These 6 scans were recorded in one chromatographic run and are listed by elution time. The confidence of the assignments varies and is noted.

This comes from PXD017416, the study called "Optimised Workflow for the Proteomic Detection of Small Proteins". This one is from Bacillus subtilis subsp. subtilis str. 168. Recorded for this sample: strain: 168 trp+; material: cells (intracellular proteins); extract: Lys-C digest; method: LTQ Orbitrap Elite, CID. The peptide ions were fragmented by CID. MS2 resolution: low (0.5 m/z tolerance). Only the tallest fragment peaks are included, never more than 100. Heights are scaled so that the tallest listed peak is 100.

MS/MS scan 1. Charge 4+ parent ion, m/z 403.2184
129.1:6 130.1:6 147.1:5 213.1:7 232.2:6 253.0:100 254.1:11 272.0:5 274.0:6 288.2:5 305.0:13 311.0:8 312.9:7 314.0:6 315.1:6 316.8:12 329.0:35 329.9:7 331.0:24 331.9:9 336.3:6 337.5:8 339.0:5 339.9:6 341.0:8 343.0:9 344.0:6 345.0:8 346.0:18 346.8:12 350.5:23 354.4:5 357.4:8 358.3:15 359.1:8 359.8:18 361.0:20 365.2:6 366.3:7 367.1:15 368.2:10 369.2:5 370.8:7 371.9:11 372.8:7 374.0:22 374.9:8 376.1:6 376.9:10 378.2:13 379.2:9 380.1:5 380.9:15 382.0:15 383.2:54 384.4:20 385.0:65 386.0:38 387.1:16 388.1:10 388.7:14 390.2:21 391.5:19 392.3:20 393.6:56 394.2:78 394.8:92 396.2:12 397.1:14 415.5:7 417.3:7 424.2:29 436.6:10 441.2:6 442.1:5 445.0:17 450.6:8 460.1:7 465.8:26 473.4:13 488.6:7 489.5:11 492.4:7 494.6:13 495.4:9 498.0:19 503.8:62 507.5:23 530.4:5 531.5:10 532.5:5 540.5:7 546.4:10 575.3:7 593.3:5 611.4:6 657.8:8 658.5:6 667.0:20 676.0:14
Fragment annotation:
- 147.1: y(1)
- 253.0: y(4)^2
- 383.2: y(6)^2
- 546.4: y(9)^2
- 316.8: b(5)^2
- 676.0: b(11)^2
Putative peptide: QFKDIN(+0.98)VFIDELK
Reliability: 45%
Other candidates: Q(+0.98)FKDINVFIDELK (40%)

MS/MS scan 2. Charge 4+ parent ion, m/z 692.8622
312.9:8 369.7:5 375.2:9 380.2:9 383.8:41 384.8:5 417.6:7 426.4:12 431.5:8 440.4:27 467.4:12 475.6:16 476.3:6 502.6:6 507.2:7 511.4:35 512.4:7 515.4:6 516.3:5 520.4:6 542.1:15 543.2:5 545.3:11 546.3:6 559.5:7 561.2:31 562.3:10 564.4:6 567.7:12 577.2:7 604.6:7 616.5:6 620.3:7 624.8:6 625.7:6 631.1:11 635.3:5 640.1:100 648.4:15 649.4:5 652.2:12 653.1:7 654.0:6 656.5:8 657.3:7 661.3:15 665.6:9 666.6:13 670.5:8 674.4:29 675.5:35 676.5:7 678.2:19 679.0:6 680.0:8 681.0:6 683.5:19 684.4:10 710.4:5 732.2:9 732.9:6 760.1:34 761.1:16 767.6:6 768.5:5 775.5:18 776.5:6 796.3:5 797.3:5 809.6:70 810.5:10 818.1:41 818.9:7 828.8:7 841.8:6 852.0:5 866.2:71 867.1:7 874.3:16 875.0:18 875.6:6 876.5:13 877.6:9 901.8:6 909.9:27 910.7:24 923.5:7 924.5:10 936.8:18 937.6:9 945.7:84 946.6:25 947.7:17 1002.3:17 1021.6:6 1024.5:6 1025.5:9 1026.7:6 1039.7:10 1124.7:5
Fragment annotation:
- 520.4: y(5)
- 710.4: y(13)^2
- 818.1: y(15)^2
- 909.9: y(17)^2
- 945.7: y(18)^2
- 515.4: b(4)
- 652.2: b(5)
- 383.8: b(6)^2
- 440.4: b(7)^2
- 1021.6: b(9)
- 511.4: b(9)^2
- 675.5: b(12)^2
- 674.4: b(18)^3
Putative peptide: MRINHNIAALNTLNRLSSNN(+0.98)SASQK
Reliability: 45%
Other candidates: MRINHNIAALNTLNRLSSN(+0.98)NSASQK (25%); MRINHNIAALNTLNRLSSNNSASQ(+0.98)K (25%)

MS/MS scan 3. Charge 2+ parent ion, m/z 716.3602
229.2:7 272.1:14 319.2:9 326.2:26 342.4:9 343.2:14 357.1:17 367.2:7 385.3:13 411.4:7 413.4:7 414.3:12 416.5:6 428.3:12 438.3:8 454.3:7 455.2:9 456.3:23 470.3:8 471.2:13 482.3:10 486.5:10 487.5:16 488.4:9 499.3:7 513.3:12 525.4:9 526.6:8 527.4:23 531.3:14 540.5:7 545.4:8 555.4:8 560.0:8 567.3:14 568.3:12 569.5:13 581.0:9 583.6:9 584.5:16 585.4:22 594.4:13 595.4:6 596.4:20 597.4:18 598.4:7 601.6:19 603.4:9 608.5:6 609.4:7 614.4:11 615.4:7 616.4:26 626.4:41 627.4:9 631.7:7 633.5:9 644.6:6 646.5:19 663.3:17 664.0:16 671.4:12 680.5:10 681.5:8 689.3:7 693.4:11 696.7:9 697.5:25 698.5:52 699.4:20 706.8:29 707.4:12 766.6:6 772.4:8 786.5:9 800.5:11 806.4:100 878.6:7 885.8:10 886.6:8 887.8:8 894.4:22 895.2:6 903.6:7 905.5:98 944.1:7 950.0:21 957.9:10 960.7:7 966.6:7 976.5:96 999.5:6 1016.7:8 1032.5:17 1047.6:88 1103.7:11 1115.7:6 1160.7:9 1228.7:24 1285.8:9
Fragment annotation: no ion series assigned
Putative peptide: not identified

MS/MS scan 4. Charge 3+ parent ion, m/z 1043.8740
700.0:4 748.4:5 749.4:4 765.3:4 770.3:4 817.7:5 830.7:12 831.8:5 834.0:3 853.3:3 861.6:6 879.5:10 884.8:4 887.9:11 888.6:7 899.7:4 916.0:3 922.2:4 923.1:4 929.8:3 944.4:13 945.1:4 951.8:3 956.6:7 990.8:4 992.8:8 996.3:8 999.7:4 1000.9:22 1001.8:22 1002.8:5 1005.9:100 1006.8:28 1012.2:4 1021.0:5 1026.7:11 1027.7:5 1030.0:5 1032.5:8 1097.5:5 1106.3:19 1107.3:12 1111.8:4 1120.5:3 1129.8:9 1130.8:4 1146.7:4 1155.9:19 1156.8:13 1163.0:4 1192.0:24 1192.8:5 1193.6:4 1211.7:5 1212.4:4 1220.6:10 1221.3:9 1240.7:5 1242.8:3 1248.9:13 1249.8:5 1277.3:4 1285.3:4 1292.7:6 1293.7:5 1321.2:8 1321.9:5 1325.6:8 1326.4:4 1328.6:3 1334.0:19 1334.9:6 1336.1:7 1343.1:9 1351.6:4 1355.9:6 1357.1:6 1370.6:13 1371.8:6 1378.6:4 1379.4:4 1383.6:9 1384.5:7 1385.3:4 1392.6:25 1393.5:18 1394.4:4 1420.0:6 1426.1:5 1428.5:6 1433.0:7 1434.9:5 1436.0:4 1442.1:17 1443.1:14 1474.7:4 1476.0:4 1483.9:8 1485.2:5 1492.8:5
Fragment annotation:
- 1032.5: y(10)
- 1129.8: y(11)
- 1242.8: y(12)
- 1355.9: y(13)
- 1192.0: y(22)^2
- 1005.9: y(30)^3
- 748.4: b(9)
- 830.7: b(17)^2
- 887.9: b(18)^2
- 944.4: b(19)^2
- 1000.9: b(20)^2
- 1106.3: b(22)^2
- 1155.9: b(23)^2
- 1248.9: b(25)^2
- 1343.1: b(27)^2
- 1392.6: b(28)^2
- 1130.8: y(11) iso1
- 1357.1: y(13) iso1
Putative peptide: N(+0.98)GGASSSADVSREGVQRDILPIVEGSTVVTK
Reliability: 45%
Other candidates: NGGASSSADVSREGVQ(+0.98)RDILPIVEGSTVVTK (40%)

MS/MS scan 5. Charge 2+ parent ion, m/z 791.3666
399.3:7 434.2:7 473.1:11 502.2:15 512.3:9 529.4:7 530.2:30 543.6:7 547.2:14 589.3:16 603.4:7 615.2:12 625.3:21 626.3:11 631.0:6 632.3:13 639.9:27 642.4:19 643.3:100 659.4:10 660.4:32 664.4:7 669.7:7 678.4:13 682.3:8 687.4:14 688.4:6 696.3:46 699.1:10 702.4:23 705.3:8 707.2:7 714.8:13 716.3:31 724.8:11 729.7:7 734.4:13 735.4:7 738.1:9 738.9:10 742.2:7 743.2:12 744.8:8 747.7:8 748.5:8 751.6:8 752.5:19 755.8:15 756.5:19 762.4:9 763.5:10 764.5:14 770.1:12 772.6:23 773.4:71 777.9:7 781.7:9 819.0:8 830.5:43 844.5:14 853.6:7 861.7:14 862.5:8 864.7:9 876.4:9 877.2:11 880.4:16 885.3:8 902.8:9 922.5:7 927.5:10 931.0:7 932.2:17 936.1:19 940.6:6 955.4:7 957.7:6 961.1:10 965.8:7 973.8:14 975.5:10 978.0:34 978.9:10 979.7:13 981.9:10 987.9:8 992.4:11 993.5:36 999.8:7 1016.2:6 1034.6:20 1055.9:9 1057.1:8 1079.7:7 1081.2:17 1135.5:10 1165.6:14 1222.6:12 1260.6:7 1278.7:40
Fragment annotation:
- 589.3: y(6)
- 702.4: y(7)
- 830.5: y(8)
- 1034.6: y(10)
- 1135.5: y(11)
- 1222.6: y(12)
- 752.5: b(7)
- 880.4: b(8)
- 993.5: b(9)
- 1165.6: b(11)
- 1278.7: b(12)
- 399.3: y(4)-18
- 530.2: b(5)-18
- 734.4: b(7)-18
- 975.5: b(9)-18
- 1260.6: b(12)-18
- 735.4: b(7)-18 iso1
Putative peptide: EETSTGFQLGDLIGD
Reliability: 99%

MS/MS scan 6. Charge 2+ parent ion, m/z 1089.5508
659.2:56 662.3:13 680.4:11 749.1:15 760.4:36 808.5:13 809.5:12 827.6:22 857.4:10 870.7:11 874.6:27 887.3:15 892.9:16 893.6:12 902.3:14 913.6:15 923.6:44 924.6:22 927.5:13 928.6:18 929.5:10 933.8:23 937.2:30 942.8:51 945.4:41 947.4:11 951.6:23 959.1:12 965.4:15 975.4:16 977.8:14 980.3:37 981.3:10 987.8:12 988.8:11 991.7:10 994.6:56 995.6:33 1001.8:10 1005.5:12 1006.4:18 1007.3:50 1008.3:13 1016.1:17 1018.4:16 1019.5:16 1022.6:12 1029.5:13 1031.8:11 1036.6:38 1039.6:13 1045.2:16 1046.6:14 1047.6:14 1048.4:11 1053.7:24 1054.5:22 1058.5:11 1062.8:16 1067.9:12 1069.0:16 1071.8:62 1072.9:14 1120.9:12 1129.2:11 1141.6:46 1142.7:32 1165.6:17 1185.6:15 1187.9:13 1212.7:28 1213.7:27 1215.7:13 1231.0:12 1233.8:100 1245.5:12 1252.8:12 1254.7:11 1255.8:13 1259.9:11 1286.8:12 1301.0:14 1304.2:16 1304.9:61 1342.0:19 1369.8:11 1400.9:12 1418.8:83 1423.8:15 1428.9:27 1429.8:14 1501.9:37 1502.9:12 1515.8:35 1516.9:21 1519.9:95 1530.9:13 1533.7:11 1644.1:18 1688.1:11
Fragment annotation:
- 659.2: y(6)
- 760.4: y(7)
- 874.6: y(8)
- 945.4: y(9)
- 1058.5: y(10)
- 1423.8: y(13)
- 1233.8: b(11)
- 1304.9: b(12)
- 1418.8: b(13)
- 1519.9: b(14)
- 1688.1: b(16)
- 857.4: y(8)-17
- 1215.7: b(11)-18
- 1286.8: b(12)-18
- 1501.9: b(14)-18
Putative peptide: ELLNTLADHLLANTPADVEE
Reliability: 99%